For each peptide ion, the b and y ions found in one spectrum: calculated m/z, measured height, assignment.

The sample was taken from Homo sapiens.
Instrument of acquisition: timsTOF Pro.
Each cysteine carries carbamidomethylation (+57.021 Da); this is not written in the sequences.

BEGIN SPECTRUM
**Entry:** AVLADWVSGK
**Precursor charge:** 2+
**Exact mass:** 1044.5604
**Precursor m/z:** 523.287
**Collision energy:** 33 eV
"MZ","INTENSITY","Ion"
"390.235","66","y4"
"576.314","37","y5"
"691.341","100","y6"
"762.378","36","y7"
"875.462","44","y8"
END SPECTRUM

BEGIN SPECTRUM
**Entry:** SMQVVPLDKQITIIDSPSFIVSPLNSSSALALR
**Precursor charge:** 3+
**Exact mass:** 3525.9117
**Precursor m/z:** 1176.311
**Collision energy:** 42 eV
"MZ","INTENSITY","Ion"
"288.203","59","y2"
"359.240","51","y3"
"446.207","41","b4"
"543.361","17","y5"
"545.275","100","b5"
"608.338","44","y12^2"
"630.393","47","y6"
"670.866","33","b12^2"
"717.425","32","y7"
"727.408","39","b13^2"
"755.412","17","b7"
"804.457","22","y8"
"879.991","24","y17^2"
"884.979","52","b16^2"
"918.500","13","y9"
"1037.563","59","y20^2"
"1050.556","30","b19^2"
"1107.098","4","b20^2"
"1128.637","25","y11"
"1156.632","67","b21^2"
"1200.148","50","b22^2"
"1201.171","37","y23^2"
"1215.669","43","y12"
"1305.217","34","b24^2"
"1314.738","11","y13"
"1340.724","18","b12"
"1453.808","24","b13"
"1491.829","38","y28^2"
END SPECTRUM

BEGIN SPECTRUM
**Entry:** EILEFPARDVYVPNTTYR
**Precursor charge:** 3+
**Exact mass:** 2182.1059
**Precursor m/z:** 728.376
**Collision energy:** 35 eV
"MZ","INTENSITY","Ion"
"376.190","54","y6^2"
"614.304","44","y10^2"
"654.321","45","y5"
"727.873","55","y12^2"
"751.373","96","y6"
"776.399","100","y13^2"
"849.934","81","y14^2"
"850.442","96","y7"
"914.455","71","y15^2"
"970.997","55","y16^2"
"1071.547","57","b9"
END SPECTRUM

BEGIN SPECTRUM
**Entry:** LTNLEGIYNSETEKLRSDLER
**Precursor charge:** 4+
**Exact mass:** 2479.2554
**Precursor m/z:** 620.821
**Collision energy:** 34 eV
"MZ","INTENSITY","Ion"
"329.182","65","b3"
"417.246","70","y3"
"442.266","65","b4"
"619.305","50","y5"
"623.841","85","y10^2"
"688.362","52","y11^2"
"731.878","65","y12^2"
"788.900","63","y13^2"
"870.432","86","y14^2"
"955.484","47","y16^2"
"1020.006","48","y17^2"
"1076.548","100","y18^2"
END SPECTRUM

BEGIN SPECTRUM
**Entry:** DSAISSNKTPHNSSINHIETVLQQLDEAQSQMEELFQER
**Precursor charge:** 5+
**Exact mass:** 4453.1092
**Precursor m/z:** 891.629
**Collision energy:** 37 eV
"MZ","INTENSITY","Ion"
"387.187","93","b4"
"432.220","55","y3"
"605.282","21","y9^2"
"648.798","90","y10^2"
"692.373","60","y5"
"748.346","52","y12^2"
"821.415","58","y6"
"950.458","69","y7"
"1081.498","57","y8"
"1117.046","53","b21^2"
"1173.588","25","b22^2"
"1209.557","25","y9"
"1237.617","100","b23^2"
END SPECTRUM

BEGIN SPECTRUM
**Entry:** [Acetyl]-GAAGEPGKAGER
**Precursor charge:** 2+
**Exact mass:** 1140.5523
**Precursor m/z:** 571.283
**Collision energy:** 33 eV
"MZ","INTENSITY","Ion"
"304.162","100","y2"
"432.220","86","y4"
"560.315","51","y5"
"582.252","36","b7"
"900.453","72","y9"
"967.448","27","b11"
END SPECTRUM

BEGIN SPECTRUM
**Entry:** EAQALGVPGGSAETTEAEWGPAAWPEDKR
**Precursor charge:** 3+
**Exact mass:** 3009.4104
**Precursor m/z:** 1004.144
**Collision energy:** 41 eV
"MZ","INTENSITY","Ion"
"400.183","79","b4"
"513.267","46","b5"
"570.288","39","b6"
"669.357","100","b7"
"766.409","54","b8"
"830.416","37","y6"
"1126.564","20","y10"
"1171.538","44","y22^2"
"1249.583","37","y24^2"
"1341.643","63","y26^2"
END SPECTRUM